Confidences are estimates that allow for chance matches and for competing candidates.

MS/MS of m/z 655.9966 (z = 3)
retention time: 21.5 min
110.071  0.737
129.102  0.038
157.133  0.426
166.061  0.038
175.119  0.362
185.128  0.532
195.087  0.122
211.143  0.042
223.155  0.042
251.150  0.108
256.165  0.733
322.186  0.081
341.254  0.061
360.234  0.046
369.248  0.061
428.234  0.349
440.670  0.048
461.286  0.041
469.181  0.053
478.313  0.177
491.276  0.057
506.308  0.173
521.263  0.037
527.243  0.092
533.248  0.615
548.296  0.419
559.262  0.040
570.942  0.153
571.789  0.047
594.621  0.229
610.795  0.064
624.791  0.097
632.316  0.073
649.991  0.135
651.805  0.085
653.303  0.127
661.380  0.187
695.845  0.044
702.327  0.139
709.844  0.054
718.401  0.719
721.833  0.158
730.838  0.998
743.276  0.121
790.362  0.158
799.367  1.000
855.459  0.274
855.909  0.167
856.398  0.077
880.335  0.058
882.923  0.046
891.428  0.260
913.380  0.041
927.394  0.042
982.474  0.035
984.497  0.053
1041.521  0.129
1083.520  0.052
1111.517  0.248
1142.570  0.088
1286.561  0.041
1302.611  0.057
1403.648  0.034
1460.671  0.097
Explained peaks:
  175.119 y1 +R
  360.234 y3 +GK
  491.276 y4 +M
  548.296 y5 +G
  661.380 y6 +I
  718.401 y7 +G
  855.459 y8 +H
  428.234 y8^2+
  984.497 y9 +E
  1041.521 y10 +G
  521.263 y10^2+
  1142.570 y11 +T
  571.789 y11^2+
  1302.611 y12 +C(+57.02)
  651.805 y12^2+
  1403.648 y13 +T
  702.327 y13^2+
  1460.671 y14 +G
  730.838 y14^2+
  799.367 y15^2+ +H
  855.909 y16^2+ +L
  570.942 y16^3+
  891.428 y17^2+ +A
  594.621 y17^3+
  632.316 y18^3+ +L
  185.128 b2 +AL
  256.165 b3 +A
  369.248 b4 +L
  506.308 b5 +H
  982.474 b10
  1111.517 b11 +E
  624.791 b12^2+ +H
  653.303 b13^2+ +G
  709.844 b14^2+ +I
  721.833 y14-H2O^2+
  790.362 y15-H2O^2+
  157.133 a2
  341.254 a4
  478.313 a5
  1083.520 a11
  649.991 precursor-H2O^3+
  195.087 int HG
  223.155 int LH-CO
  251.150 int LH
  322.186 int ALH
  110.071 imm. H
Possible peptides:
1. ALALHGTC(+57.02)TGEHGIGMGKR | 99%
Modifications: carbamidomethylation on C8 | Theoretical neutral mass: 1964.9673 Da | Intensity explained: 87% | Backbone bonds with an ion: 17 of 18 | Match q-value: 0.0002 | Organism: Homo sapiens

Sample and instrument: The material is from Homo sapiens. Sample conditions: material: right atrium biopsy; clinical group: mitral valve regurgitation; fraction: 11. The digestion used trypsin. Tandem mass spectra were obtained on Q Exactive by means of HCD fragmentation.